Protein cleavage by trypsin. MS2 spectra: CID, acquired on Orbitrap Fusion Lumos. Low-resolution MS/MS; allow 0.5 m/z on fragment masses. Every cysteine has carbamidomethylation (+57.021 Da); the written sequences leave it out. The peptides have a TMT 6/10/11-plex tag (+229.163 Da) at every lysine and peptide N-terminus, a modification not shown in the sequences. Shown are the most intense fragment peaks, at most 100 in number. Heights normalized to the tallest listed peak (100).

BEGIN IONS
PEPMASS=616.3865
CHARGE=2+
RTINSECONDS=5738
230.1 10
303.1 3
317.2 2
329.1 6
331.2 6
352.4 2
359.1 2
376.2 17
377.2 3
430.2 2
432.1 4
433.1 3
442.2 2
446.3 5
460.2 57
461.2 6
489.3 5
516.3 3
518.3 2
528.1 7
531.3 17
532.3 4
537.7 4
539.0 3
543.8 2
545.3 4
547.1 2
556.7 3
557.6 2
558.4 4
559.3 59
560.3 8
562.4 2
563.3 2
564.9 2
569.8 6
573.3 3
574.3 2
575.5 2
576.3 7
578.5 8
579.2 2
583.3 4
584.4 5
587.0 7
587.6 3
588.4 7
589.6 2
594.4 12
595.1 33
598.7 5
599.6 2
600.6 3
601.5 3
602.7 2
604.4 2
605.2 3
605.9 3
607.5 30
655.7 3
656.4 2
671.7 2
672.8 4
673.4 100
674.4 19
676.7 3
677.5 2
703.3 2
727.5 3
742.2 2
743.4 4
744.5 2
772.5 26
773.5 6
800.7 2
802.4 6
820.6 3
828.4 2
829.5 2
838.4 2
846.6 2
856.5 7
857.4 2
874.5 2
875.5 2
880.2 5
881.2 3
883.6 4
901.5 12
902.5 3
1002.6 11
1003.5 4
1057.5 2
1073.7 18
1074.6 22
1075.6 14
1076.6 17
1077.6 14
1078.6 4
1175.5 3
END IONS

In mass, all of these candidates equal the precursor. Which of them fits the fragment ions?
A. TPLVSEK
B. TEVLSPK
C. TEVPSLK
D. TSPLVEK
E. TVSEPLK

Answer C: TEVPSLK.

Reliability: firm
Fragment annotation: {"673.4": "y_4", "559.3": "b_3", "460.2": "b_2", "607.5": "precursor-H2O++", "772.5": "y_5", "674.4": "y_4 isotope", "531.3": "a_3", "376.2": "y_1", "901.5": "y_6", "560.3": "b_3 isotope", "576.3": "y_3", "856.5": "b_6", "331.2": "b_1", "773.5": "y_5 isotope", "461.2": "b_2 isotope", "489.3": "y_2", "743.4": "b_5", "432.1": "a_2", "883.6": "y_6-H2O", "902.5": "y_6 isotope", "303.1": "a_1", "377.2": "y_1 isotope", "838.4": "b_6-H2O", "744.5": "b_5 isotope", "857.4": "b_6 isotope", "442.2": "b_2-H2O"}